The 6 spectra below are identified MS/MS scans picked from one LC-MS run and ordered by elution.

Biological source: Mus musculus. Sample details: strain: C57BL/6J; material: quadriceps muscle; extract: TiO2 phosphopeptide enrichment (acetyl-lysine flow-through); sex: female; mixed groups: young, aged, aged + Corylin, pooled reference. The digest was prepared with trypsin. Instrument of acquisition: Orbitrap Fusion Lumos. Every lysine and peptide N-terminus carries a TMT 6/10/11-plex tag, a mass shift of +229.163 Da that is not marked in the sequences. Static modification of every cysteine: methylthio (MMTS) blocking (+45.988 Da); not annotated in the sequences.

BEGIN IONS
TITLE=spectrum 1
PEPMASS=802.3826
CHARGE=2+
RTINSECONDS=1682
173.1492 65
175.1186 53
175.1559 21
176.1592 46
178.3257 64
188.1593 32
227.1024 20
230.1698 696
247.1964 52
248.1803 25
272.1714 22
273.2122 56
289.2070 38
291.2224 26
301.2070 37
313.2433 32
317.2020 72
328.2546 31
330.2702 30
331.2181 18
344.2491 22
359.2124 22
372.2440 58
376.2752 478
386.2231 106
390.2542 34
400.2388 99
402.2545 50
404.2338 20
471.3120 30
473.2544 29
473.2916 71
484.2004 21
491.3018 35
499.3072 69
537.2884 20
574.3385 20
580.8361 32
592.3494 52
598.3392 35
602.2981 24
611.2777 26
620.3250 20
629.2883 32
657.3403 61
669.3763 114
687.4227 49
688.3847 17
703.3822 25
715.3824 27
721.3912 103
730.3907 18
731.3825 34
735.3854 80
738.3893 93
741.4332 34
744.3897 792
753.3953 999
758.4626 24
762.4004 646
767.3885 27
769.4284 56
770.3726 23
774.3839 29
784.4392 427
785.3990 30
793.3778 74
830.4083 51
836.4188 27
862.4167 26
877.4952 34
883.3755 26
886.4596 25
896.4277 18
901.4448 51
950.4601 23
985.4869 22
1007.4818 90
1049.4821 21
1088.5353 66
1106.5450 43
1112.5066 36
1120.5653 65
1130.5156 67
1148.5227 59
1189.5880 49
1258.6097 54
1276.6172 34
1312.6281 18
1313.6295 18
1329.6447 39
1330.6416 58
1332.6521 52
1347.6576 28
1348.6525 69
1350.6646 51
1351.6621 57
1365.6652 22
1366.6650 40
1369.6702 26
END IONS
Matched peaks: y1 at 376.2752, y2 at 491.3018, y3 at 592.3494, y4 at 721.3912, y5 at 836.4188, y6 at 950.4601, y7 at 1007.4818, y8 at 1120.5653, b1 at 317.2020, b2 at 484.2004, b6 at 883.3755, y2-H2O at 473.2916, y3-H2O at 574.3385, y4-H2O at 703.3822, y9-H3PO4 at 1189.5880, b2-H3PO4 at 386.2231, b3-H3PO4 at 499.3072, b6-H3PO4 at 785.3990, b9-H3PO4 at 1130.5156, a1 at 289.2070, prec-H3PO4^2 at 753.3953, prec-H2O^2 at 793.3778, tag ion at 230.1698
Peptide candidates:
#1 SS(ph)LGNDETDK (firm)

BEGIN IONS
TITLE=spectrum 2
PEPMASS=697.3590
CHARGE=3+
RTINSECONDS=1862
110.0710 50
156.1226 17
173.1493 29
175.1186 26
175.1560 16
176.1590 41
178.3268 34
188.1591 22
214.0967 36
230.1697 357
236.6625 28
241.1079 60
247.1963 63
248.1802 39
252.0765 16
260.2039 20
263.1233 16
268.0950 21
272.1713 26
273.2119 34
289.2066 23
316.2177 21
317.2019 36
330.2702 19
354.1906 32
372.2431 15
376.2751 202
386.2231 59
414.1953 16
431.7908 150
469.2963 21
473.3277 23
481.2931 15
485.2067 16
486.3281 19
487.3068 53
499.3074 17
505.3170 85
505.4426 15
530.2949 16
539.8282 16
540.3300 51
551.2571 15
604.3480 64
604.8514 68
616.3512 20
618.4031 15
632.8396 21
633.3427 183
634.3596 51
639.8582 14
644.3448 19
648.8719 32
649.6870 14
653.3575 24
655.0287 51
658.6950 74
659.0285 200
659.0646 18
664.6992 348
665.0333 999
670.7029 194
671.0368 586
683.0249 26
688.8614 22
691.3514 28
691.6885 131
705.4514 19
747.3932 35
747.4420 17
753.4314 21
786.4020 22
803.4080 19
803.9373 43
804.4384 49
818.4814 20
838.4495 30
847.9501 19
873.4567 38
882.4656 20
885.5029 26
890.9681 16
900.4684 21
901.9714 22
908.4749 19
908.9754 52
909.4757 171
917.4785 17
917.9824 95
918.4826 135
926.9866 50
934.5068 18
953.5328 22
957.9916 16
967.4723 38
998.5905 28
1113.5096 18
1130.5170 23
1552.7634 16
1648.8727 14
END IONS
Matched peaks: y1 at 376.2751, y2 at 505.3170, y3^2 at 431.7908, y5^2 at 539.8282, y6^2 at 604.3480, y9^2 at 747.3932, y10^2 at 803.9373, b1 at 317.2019, y2-H2O at 487.3068, y11-H3PO4^2 at 838.4495, b2-H3PO4 at 386.2231, b3-H3PO4 at 499.3074, b9-H3PO4 at 1130.5170, a1 at 289.2066, prec-H3PO4^3 at 664.6992, prec-H2O^3 at 691.3514, prec-NH3^3 at 691.6885, tag ion at 230.1697, y6^2+i at 604.8514, y10^2+i at 804.4384
Peptide candidates:
#1 SS(ph)LGNDETDKEK (firm)

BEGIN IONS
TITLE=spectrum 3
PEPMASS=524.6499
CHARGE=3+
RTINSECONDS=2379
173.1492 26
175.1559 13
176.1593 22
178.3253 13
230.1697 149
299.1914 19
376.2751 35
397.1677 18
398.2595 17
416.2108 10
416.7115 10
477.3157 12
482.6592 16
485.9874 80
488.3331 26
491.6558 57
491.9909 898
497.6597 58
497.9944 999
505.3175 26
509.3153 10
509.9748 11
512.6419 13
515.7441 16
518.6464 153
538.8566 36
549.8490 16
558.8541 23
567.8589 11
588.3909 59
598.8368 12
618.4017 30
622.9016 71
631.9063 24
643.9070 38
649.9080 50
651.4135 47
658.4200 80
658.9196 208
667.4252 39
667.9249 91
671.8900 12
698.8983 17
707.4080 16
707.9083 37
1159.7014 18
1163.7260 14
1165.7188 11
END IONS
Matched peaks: y1 at 376.2751, y2 at 505.3175, y3 at 618.4017, y4^2 at 488.3331, y5^2 at 538.8566, y6^2 at 588.3909, b1 at 397.1677, b6^2 at 598.8368, b2-H3PO4 at 398.2595, b6-H3PO4^2 at 549.8490, prec-H3PO4^3 at 491.9909, prec-H2O^3 at 518.6464, tag ion at 230.1697
Peptide candidates:
#1 S(ph)VTKLEK (firm)

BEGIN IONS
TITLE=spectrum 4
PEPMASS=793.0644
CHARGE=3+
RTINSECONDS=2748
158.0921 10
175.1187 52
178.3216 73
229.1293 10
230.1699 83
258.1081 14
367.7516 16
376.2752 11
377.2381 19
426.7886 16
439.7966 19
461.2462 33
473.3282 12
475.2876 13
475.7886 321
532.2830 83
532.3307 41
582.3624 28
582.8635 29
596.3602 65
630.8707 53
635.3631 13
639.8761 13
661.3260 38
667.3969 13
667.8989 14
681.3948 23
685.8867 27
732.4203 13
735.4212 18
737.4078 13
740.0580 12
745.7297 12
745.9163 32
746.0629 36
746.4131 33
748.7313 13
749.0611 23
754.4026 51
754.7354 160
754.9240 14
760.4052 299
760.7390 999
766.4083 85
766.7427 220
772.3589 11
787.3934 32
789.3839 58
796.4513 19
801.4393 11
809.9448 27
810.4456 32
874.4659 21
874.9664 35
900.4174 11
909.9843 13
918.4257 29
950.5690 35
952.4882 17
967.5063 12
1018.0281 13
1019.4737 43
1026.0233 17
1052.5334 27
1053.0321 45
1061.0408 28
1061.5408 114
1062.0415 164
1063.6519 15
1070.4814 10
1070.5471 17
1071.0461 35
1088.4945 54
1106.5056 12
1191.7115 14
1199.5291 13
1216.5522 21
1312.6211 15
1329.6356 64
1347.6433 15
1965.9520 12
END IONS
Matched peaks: y1 at 175.1187, y5 at 461.2462, y6 at 532.2830, y7 at 661.3260, y8 at 789.3839, y9 at 918.4257, y10 at 1019.4737, b1 at 377.2381, b2^2 at 367.7516, b4 at 950.5690, b4^2 at 475.7886, b5 at 1063.6519, b5^2 at 532.3307, b6 at 1191.7115, b6^2 at 596.3602, y1-NH3 at 158.0921, y2-NH3 at 229.1293, y8-NH3 at 772.3589, y9-H2O at 900.4174, y11-H3PO4 at 1088.4945, y12-H3PO4 at 1216.5522, y13-H3PO4 at 1329.6356, b7-H3PO4^2 at 630.8707, b8-H3PO4^2 at 681.3948, b9-H3PO4^2 at 745.9163, b10-H3PO4^2 at 809.9448, b11-H3PO4^2 at 874.4659, b12-H3PO4^2 at 909.9843, prec-H3PO4^3 at 760.4052, prec-NH3^3 at 787.3934, int(EAG) at 258.1081, tag ion at 230.1699, b9-H3PO4^2+i at 746.4131, b10-H3PO4^2+i at 810.4456, b11-H3PO4^2+i at 874.9664
Peptide candidates:
#1 FKTDLQS(ph)TEQEAGGTAR (firm)

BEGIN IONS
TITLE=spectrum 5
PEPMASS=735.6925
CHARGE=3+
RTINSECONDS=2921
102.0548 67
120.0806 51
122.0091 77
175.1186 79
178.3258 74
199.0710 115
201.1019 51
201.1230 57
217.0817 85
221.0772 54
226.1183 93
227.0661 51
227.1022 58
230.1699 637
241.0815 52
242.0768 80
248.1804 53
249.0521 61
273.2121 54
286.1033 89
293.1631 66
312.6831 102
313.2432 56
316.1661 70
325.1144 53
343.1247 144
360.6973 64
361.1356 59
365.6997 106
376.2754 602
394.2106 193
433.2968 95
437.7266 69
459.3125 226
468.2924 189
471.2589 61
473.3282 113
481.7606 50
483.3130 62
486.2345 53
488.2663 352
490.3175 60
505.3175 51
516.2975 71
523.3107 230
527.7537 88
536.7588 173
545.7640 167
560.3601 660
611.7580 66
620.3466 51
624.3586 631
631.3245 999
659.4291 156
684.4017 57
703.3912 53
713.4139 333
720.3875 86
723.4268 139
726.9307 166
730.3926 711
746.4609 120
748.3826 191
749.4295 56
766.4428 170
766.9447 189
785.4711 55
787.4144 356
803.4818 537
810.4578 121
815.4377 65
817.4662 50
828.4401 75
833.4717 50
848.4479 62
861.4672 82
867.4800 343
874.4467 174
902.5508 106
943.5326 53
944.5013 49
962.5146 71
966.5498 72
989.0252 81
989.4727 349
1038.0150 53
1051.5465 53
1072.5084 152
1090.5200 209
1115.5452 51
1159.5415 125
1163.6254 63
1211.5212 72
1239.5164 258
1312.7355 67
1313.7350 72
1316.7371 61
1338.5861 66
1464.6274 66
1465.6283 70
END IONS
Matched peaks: y1 at 376.2754, y2 at 523.3107, y3 at 624.3586, y3^2 at 312.6831, y4 at 723.4268, y5 at 810.4578, y6 at 867.4800, y7 at 966.5498, y8 at 1115.5452, b3 at 516.2975, b4 at 631.3245, b5 at 730.3926, b6 at 787.4144, b7 at 874.4467, b8 at 989.4727, b9 at 1090.5200, b10 at 1239.5164, b11 at 1338.5861, y2-CH4SO at 459.3125, y3-CH4SO at 560.3601, y4-CH4SO at 659.4291, y5-CH4SO at 746.4609, y6-CH4SO at 803.4818, y7-CH4SO at 902.5508, y8-CH4SO at 1051.5465, b9-H2O at 1072.5084, b13-H2O at 1464.6274, a1 at 273.2121, a10 at 1211.5212, int(GSDT) at 361.1356, tag ion at 230.1699, b13-H2O+i at 1465.6283
Peptide candidates:
#1 ATNDVGSDTCVGSVTM(ox)K (firm)

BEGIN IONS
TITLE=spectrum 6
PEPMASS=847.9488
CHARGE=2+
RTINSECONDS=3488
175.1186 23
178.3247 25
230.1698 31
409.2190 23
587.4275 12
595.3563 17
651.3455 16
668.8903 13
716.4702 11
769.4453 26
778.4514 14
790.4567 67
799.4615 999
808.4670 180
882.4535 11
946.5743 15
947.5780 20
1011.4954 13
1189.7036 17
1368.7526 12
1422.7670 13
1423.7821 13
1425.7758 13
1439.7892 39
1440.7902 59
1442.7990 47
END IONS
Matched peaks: y1 at 175.1186, y3 at 409.2190, y5 at 651.3455, b1 at 587.4275, b2 at 716.4702, b4-H3PO4 at 946.5743, tag ion at 230.1698
Peptide candidates:
#1 KEFT(ph)LEFSR (good)